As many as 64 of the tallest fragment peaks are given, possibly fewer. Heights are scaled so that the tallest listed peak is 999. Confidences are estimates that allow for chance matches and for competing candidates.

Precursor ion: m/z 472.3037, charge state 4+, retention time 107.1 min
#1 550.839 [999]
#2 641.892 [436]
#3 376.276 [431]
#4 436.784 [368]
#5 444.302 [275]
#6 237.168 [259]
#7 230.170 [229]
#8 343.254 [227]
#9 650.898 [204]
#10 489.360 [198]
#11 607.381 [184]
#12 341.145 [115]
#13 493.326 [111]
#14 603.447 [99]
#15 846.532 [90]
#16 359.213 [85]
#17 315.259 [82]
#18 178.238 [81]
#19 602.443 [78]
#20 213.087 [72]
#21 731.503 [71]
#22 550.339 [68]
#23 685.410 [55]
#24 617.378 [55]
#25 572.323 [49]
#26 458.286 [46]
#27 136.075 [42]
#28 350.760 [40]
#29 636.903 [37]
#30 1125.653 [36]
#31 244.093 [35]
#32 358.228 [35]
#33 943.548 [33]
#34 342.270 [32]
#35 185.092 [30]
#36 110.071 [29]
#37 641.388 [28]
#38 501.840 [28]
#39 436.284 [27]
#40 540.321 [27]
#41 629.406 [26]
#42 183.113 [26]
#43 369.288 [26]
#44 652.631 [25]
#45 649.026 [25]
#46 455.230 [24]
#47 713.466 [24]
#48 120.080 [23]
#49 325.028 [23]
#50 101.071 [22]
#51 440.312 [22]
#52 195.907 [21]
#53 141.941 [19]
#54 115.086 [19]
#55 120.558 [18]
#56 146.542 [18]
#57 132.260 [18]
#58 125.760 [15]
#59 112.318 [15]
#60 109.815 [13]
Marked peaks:
- y1, 376.276
- y2++, 237.168
- b1, 343.254
- b2++, 350.760
- b4++, 436.784
- b5++, 493.326
- b6++, 550.839
- b7++, 607.381
- b8++, 650.898
- b8-H2O++, 641.892
- a1, 315.259
- parent+++, 629.406
- cleaved tag, 230.170
Putative peptide: [+229.1629]-IK[+229.1629]GDLDISIPK[+229.1629]
Match confidence: almost certain, 99%
Modifications: a TMT 6/10/11-plex tag on the N-terminus, a TMT 6/10/11-plex tag on K2 and a TMT 6/10/11-plex tag on K11
Calculated monoisotopic mass: 1885.1857 Da
Error: +0.0 ppm
Bond coverage: 9 of 10
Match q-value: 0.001
Protein match: AHNAK nucleoprotein (AHNAK, A0ABI8ARF9)
Protein positions: 4443-4453
Protein's organism: Felis catus
Order not shown by the fragments: G3-D4

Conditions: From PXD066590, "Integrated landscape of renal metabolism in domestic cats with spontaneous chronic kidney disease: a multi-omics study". The sample analysed here came from Felis catus. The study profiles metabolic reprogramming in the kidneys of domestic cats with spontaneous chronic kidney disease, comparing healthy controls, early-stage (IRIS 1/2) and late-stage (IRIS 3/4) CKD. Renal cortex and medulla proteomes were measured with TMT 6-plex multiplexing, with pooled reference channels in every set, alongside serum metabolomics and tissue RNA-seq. Experimental condition: material: kidney medulla. The proteins underwent trypsin digestion. The instrument was Orbitrap Fusion Lumos.